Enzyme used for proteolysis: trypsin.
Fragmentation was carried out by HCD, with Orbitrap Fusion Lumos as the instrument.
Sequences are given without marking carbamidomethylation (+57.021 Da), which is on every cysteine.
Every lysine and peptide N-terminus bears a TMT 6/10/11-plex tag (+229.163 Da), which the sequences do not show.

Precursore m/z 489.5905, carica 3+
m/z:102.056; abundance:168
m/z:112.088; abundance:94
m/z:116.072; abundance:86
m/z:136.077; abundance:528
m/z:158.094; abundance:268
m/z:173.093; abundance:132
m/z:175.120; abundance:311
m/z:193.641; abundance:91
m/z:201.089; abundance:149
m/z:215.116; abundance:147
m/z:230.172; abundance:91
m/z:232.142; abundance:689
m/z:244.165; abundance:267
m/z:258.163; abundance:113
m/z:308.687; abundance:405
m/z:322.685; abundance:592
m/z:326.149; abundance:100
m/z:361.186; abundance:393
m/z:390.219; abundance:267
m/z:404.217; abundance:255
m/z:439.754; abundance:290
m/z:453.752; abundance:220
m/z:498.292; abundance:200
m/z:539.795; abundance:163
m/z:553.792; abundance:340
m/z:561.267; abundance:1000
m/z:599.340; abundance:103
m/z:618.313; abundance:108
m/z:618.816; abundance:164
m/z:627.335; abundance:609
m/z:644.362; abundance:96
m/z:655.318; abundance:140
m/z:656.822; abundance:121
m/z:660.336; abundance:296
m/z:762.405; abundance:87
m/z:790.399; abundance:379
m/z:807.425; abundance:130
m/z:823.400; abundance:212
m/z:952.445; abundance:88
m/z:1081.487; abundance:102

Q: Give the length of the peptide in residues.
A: Length: 10 residues.

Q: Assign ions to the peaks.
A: 175.120 = y1 +R | 232.142 = y2 +G | 361.186 = y3 +E | 561.267 = y5 +AE | 660.336 = y6 +V | 823.400 = y7 +Y | 952.445 = y8 +E | 1081.487 = y9 +E | 193.641 = b1^2+ +R | 258.163 = b2^2+ +E | 644.362 = b3 +E | 322.685 = b3^2+ | 807.425 = b4 +Y | 404.217 = b4^2+ | 453.752 = b5^2+ +V | 553.792 = b7^2+ +AE | 618.313 = b8^2+ +E | 158.094 = y1-NH3 | 215.116 = y2-NH3 | 498.292 = b2-NH3 | 627.335 = b3-NH3 | 790.399 = b4-NH3 | 173.093 = internal AE-CO | 201.089 = internal AE | 102.056 = immonium E | 112.088 = immonium R-NH3 | 136.077 = immonium Y | 230.172 = whole tag | 618.816 = b8^2+ isotope

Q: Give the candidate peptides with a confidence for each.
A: REEYVAEEGR
Confidence: secure, 99%

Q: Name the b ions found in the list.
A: b1, b2, b3, b4, b5, b7 and b8.

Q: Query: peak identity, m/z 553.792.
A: It is b7^2+ at m/z 553.792: the first 7 residues (REEYVAE), charge 2+.

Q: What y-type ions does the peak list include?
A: y1, y2, y3, y5, y6, y7, y8 and y9.